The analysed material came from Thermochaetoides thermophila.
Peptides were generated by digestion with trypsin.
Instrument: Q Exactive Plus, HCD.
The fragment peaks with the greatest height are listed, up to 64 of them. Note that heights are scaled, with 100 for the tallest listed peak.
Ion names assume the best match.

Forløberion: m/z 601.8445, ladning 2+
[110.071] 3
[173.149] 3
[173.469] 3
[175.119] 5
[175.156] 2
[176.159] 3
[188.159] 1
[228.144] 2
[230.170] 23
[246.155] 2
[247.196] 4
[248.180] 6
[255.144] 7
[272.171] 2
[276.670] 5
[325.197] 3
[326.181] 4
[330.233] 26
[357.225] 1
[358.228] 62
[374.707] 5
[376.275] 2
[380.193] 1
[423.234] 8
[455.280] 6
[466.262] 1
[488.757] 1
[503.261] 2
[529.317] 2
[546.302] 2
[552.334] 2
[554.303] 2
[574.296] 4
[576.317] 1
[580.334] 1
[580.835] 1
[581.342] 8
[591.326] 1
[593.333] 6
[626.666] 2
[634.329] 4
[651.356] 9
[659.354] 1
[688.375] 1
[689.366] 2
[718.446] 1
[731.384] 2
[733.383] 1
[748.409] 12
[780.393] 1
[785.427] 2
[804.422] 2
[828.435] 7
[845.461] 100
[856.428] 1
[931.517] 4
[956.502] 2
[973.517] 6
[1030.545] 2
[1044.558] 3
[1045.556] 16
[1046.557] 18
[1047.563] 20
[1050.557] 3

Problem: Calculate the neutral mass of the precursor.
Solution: 1201.674 Da [(m/z − 1.00728) × 2].

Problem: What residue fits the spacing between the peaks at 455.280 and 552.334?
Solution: The gap comes to 97.054. The residue that fits is proline (P), residue mass 97.053.

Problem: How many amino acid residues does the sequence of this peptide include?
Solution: 9 residues long.

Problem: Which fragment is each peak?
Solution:
y1: 175.119
cleaved tag: 230.170
y2-NH3: 255.144
y2: 272.171
y3-H2O: 325.197
y6²⁺: 326.181
a1: 330.233
b1: 358.228
y7²⁺: 374.707
internal PPNA: 380.193
y8²⁺: 423.234
b2: 455.280
internal PPPPN: 503.261
b3: 552.334
y5: 554.303
internal PPPPNA: 574.296
precursor-NH3²⁺: 593.333
y6-NH3: 634.329
y6: 651.356
y7-NH3: 731.384
y7: 748.409
y8-NH3: 828.435
y8: 845.461
b7: 931.517

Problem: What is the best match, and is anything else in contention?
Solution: (+229.16)-QPPPPNAPR 0.99

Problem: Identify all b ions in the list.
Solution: b1, b2, b3 and b7.

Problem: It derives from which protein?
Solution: Uncharacterized protein (CTHT_0064890, G0SG35, Chaetomium thermophilum), residues 593 to 601.

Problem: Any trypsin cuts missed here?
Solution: The peptide contains none.

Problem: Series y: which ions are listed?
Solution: y1, y2, y5, y6, y7 and y8.